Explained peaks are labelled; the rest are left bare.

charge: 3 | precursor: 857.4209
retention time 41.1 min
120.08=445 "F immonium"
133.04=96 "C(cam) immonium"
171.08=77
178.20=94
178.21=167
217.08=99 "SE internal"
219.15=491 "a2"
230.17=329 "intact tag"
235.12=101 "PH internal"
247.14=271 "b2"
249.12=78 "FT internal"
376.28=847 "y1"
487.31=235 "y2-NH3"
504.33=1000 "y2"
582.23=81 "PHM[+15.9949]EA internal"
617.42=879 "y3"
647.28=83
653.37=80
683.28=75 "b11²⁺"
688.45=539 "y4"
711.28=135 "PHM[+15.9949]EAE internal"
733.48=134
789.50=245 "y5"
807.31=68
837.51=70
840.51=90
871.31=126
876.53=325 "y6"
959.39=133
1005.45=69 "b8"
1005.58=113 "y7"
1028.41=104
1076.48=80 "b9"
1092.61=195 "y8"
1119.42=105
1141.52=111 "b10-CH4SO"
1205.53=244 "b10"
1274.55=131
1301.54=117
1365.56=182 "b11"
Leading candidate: FVFTPHM[+15.9949]EAEC[+57.0215]LSESTALQK[+229.1629] [95%]
Calculated monoisotopic mass: 2569.2396 Da; Bond coverage: 13 of 19; Organism: Mus musculus

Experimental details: The sample was prepared from Mus musculus. The sample: run type: fraction series; material: liver; genotype: Hlcs floxed; time: 24 h fasted; tmt mix: eGFP-injected control and iCre-injected Hlcs liver knockout; fraction: 1. Protease used: trypsin. Acquisition details: instrument Orbitrap Fusion Lumos, fragmentation HCD.